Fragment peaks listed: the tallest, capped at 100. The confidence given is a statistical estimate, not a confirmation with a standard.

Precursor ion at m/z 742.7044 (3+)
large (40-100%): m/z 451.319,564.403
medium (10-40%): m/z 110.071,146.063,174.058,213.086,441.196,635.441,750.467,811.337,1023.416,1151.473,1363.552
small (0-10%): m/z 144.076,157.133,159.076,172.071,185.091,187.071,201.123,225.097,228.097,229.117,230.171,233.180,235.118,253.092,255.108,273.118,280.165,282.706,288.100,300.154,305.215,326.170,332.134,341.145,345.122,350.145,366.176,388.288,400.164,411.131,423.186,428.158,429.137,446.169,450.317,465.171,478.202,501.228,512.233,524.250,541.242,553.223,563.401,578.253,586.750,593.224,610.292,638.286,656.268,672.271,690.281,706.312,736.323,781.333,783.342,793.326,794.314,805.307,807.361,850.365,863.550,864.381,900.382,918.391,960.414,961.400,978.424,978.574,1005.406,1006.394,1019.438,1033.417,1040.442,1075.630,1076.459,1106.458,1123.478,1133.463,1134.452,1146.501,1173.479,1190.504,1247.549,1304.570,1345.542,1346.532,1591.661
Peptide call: [Acetyl]-MNGTLDHPDQPDLDAIK[TMTpro], near certain, 99%
Modified residues: acetylation on the N-terminus and a TMTpro tag on K17 | Formula: C89[13C]7H153N23[15N]2O33S | Share of listed intensity explained: 80% | Bond coverage: 13 of 16 | Protein's organism: Homo sapiens | Observed mass: 2225.091 Da
Fragment matches: {"451.319": "y1", "564.403": "y2", "282.706": "y2^2", "635.441": "y3", "750.467": "y4", "863.550": "y5", "978.574": "y6", "1075.630": "y7", "174.058": "b1", "288.100": "b2", "345.122": "b3", "446.169": "b4", "811.337": "b7", "1023.416": "b9", "1151.473": "b10", "1363.552": "b12", "1591.661": "b14", "428.158": "b4-H2O", "429.137": "b4-NH3", "541.242": "b5-H2O", "656.268": "b6-H2O", "793.326": "b7-H2O", "794.314": "b7-NH3", "1005.406": "b9-H2O", "1006.394": "b9-NH3", "1133.463": "b10-H2O", "1134.452": "b10-NH3", "1345.542": "b12-H2O", "1346.532": "b12-NH3", "146.063": "a1", "783.342": "a7", "1123.478": "a10", "144.076": "int(NG-CO)", "159.076": "int(GT)", "172.071": "int(NG)", "185.091": "int(PD-CO)", "187.071": "int(DA)", "201.123": "int(LD-CO)", "213.086": "int(PD)", "225.097": "int(DH-CO)", "229.117": "int(LD)", "235.118": "int(HP)", "253.092": "int(DH)", "255.108": "int(NGT-H2O)", "273.118": "int(NGT)", "300.154": "int(LDA)", "326.170": "int(PDL)", "341.145": "int(PDQ)", "350.145": "int(DHP)", "366.176": "int(LDH)", "441.196": "int(PDLD)", "465.171": "int(DHPD)", "478.202": "int(HPDQ)", "512.233": "int(PDLDA)", "553.223": "int(PDQPD)", "110.071": "imm H", "305.215": "whole tag"}

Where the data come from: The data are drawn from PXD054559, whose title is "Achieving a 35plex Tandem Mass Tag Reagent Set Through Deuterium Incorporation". The origin of the sample is Homo sapiens. Recorded for this sample: material: cells. Digest: trypsin. Method used for fragmentation: HCD.